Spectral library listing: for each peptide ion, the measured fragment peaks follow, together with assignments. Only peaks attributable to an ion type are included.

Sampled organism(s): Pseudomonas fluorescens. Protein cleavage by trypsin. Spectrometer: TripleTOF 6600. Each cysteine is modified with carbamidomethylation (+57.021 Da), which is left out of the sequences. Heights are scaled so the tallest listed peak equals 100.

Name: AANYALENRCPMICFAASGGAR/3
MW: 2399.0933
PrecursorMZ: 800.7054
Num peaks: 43
86.095 2 Imm-L/I
87.055 2 Imm-N
143.081 2 b2
257.125 6 b3
274.122 2 IC internal
360.195 3 y4
379.147 2 CFA internal
392.192 3 a4
403.164 2 b4-17
420.190 6 b4
447.228 9 y5
474.203 3 b5-17
491.225 11 b5
518.264 21 y6
587.277 4 b6-17
589.305 37 y7
604.313 5 b6
610.288 2 y12-18^2
696.317 11 b12^2
716.335 3 b7-17
733.353 4 b7
736.374 50 y8
777.368 2 y14^2
834.386 21 y15^2
879.392 2 y9-17
896.405 100 y9
1003.498 8 b9
1009.491 38 y10
1146.490 3 b10-17
1163.531 24 b10
1237.586 2 y12
1363.622 2 a12
1391.624 12 b12
1397.603 4 y13
1504.704 18 b13
1796.786 72 y16
1811.811 2 b15
1882.826 2 b16
1909.884 83 y17
1980.926 94 y18
2143.992 27 y19
2258.017 9 y20
2400.097 97 precursor
Reliability: 99%

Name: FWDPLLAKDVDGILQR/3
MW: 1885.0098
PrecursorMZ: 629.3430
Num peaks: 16
86.098 3 Imm-L/I
120.080 6 Imm-F
306.161 4 a2
334.158 5 b2
449.186 5 b3
586.368 7 y5
701.392 6 y6
800.465 3 y7
915.488 10 y8
1043.581 6 y9
1114.624 7 y10
1227.711 2 y11
1437.842 16 y13
1552.874 24 y14
1738.965 3 y15
1886.021 100 precursor
Reliability: 99%